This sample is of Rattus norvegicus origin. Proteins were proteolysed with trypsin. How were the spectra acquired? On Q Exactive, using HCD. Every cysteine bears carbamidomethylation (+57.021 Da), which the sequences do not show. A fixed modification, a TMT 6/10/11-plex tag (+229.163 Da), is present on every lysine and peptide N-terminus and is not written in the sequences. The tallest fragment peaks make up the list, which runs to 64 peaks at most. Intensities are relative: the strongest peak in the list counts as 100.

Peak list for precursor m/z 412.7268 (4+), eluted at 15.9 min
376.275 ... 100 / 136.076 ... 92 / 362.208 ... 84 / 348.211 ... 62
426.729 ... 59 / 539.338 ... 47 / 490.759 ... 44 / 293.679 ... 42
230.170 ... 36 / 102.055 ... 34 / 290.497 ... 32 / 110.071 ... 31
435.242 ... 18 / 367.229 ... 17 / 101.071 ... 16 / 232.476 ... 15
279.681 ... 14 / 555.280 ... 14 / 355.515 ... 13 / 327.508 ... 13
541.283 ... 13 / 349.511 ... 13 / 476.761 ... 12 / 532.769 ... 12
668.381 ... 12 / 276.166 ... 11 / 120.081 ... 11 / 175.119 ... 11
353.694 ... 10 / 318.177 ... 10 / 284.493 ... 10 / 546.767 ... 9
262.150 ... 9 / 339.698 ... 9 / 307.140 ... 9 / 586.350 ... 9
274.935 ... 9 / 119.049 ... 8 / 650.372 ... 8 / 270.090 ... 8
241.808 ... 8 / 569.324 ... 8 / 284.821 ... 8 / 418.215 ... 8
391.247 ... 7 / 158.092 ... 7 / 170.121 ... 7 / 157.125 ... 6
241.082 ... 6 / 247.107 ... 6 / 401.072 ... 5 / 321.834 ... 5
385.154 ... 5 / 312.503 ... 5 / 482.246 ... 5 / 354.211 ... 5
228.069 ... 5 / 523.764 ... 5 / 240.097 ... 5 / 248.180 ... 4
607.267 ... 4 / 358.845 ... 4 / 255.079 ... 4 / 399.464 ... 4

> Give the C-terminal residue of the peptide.
K (lysine).

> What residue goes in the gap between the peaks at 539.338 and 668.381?
Subtraction gives 129.043, which matches the residue mass of glutamate (E) (129.043).

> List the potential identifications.
RAEHEQEYK - 99%

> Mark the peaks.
[(376.275, "y1"), (539.338, "y2"), (668.381, "y3"), (586.350, "b3"), (293.679, "b3^2+"), (362.208, "b4^2+"), (241.808, "b4^3+"), (426.729, "b5^2+"), (284.821, "b5^3+"), (490.759, "b6^2+"), (327.508, "b6^3+"), (555.280, "b7^2+"), (650.372, "y3-H2O"), (569.324, "b3-NH3"), (353.694, "b4-NH3^2+"), (418.215, "b5-NH3^2+"), (482.246, "b6-NH3^2+"), (546.767, "b7-NH3^2+"), (101.071, "Q immonium"), (102.055, "E immonium"), (110.071, "H immonium"), (136.076, "Y immonium"), (230.170, "intact tag")]